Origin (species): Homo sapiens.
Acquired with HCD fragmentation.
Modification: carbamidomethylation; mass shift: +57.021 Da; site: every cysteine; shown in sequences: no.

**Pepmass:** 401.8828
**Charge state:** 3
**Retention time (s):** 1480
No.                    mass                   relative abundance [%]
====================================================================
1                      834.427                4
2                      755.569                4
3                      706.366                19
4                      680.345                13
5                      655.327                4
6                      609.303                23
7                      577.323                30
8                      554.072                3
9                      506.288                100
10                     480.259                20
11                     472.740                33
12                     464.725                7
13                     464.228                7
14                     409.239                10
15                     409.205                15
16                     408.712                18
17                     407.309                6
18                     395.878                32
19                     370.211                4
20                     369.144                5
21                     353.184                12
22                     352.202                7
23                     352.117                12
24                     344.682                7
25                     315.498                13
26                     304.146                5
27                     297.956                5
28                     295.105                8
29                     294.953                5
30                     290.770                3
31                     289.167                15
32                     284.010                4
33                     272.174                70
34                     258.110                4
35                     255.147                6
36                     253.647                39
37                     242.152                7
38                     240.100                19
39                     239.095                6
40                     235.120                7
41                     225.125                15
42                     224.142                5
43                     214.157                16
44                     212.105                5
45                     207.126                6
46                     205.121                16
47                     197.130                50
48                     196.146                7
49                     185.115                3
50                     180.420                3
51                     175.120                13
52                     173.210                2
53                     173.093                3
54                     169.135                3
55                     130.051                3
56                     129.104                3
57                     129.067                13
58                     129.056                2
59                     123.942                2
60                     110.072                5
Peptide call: QLQQEAPHPR (confidence 99%)
Molecular formula: C51H82N18O16; Monoisotopic mass: 1202.6156 Da; Mass error: +9.1 ppm; Intensity explained: 75%; Taxon: Homo sapiens; Order not fixed by the main ion series: Q1-L2
Explained peaks: y4+ at 506.288, y2+ at 272.174, y4++ at 253.647, y8-H2O++ at 472.740, p-H2O+++ at 395.878, y5+ at 577.323, b5-H2O+ at 609.303, b4-H2O+ at 480.259, internal-QE-H2O at 240.100, y6+ at 706.366, y7-H2O++ at 408.712, a2+ at 214.157, y3++ at 205.121, y7-NH3++ at 409.205, b2-NH3+ at 225.125, y5++ at 289.167, y1+ at 175.120, b6-H2O+ at 680.345, b3-NH3+ at 353.184, y3+ at 409.239, b3-H2O+ at 352.202, internal-PH at 235.120, b2+ at 242.152, y6-H2O++ at 344.682, internal-PH-CO at 207.126, y2-NH3+ at 255.147, b2-H2O+ at 224.142, imm H at 110.072, y7+ at 834.427, internal-QE at 258.110, b3+ at 370.211